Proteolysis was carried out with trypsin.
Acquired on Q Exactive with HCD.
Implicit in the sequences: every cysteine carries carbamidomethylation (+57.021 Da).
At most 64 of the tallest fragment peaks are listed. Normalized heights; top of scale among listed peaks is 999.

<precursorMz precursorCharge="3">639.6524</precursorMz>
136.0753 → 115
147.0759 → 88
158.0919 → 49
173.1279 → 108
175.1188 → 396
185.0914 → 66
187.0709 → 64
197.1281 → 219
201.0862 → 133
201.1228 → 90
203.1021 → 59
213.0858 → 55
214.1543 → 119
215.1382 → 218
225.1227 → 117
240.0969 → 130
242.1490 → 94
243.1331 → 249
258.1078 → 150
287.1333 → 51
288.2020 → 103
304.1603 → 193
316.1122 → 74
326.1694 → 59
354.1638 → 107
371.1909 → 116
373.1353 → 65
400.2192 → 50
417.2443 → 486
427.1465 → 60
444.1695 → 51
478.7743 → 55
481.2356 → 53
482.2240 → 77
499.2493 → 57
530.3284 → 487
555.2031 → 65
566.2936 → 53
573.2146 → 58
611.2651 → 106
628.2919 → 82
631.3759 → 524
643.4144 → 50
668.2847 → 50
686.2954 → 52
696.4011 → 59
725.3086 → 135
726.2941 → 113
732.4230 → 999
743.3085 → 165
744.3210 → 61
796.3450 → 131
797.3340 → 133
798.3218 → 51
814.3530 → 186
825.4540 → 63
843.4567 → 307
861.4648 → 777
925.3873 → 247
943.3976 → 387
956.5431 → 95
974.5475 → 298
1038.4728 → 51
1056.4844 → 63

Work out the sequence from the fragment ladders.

Neutral precursor mass: 1915.935 Da, from m/z 639.6524 at charge 3+.

y ladder from the C-terminus, baseline water + proton = 19.018:
y1 175.1188: +156.1010 = R
y2 304.1603: +129.0415 = E
y3 417.2443: +113.0840 = L/I
y4 530.3284: +113.0841 = L/I
y5 631.3759: +101.0475 = T
y6 732.4230: +101.0471 = T
y7 861.4648: +129.0418 = E
y8 974.5475: +113.0827 = L/I
Taking the last y ion from MH+ leaves 942.40 = a gap, not read here

b series, N-terminal end first, starting from the mass of a proton (1.007):
b2 242.1490: +241.1417 = perhaps L/I + Q (order unknown)
b3 371.1909: +129.0419 = E
b4 499.2493: +128.0584 = Q
b5 628.2919: +129.0426 = E
b ion 814.3530: +186.0611 = perhaps W, or A + D, or E + G (order unknown)
b ion 943.3976: +129.0446 = E
b ion 1056.4844: +113.0868 = L/I

Together the steps give [gap 241.1417]EQE[gap 186.0611]ELETTLLER, with each open stretch written as its mass. L = Leu or Ile.

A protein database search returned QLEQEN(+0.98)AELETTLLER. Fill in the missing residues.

241.1417: QL, 241.143 by calculation
186.0611: N(+0.98)A, 186.064 by calculation
Whole peptide: calculated 1915.937 Da, measured 1915.935.

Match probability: 99%
Peak annotations: 175.1188: y1; 304.1603: y2; 417.2443: y3; 530.3284: y4; 631.3759: y5; 732.4230: y6; 861.4648: y7; 974.5475: y8; 242.1490: b2; 371.1909: b3; 499.2493: b4; 628.2919: b5; 814.3530: b7; 943.3976: b8; 1056.4844: b9; 158.0919: y1-NH3; 287.1333: y2-NH3; 400.2192: y3-NH3; 843.4567: y7-H2O; 956.5431: y8-H2O; 478.7743: y8-H2O++; 225.1227: b2-NH3; 354.1638: b3-NH3; 481.2356: b4-H2O; 482.2240: b4-NH3; 611.2651: b5-NH3; 725.3086: b6-H2O; 726.2941: b6-NH3; 796.3450: b7-H2O; 797.3340: b7-NH3; 925.3873: b8-H2O; 1038.4728: b9-H2O; 214.1543: a2; 185.0914: int TT-H2O; 187.0709: int N(+0.98)A; 197.1281: int TL-H2O; 201.0862: int AE; 203.1021: int TT; 215.1382: int TL; 240.0969: int EQ-H2O; 243.1331: int LE; 258.1078: int EQ; 316.1122: int EN(+0.98)A; 373.1353: int QEN(+0.98); 444.1695: int QEN(+0.98)A